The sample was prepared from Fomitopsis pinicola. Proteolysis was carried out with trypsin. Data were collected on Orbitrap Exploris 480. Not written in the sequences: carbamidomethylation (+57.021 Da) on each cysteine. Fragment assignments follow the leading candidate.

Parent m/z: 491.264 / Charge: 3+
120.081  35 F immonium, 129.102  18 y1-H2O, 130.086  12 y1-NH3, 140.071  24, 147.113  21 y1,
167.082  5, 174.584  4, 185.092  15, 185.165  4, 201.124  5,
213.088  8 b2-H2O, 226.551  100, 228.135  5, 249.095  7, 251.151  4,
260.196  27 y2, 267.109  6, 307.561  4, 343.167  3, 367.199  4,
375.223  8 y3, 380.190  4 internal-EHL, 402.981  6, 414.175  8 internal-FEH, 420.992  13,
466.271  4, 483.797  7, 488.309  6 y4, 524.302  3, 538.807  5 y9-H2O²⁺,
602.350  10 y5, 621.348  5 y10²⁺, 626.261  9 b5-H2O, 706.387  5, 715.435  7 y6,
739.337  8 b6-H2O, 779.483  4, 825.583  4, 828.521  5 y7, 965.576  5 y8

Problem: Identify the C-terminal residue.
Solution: Lysine (K).

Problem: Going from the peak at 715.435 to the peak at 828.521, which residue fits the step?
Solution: Gap 113.086: leucine or isoleucine (L/I), residue mass 113.084.

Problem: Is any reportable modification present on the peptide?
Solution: Modifications to report: none.

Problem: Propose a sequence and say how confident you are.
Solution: ETFEHLLNLDLK (confident)

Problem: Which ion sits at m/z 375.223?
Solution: Ion: y3. m/z: 375.223. Corresponds to the last 3 residues (DLK), charge 1+.

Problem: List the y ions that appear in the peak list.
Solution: y1, y2, y3, y4, y5, y6, y7, y8 and y10.

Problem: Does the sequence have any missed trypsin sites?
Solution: Missed sites: 0.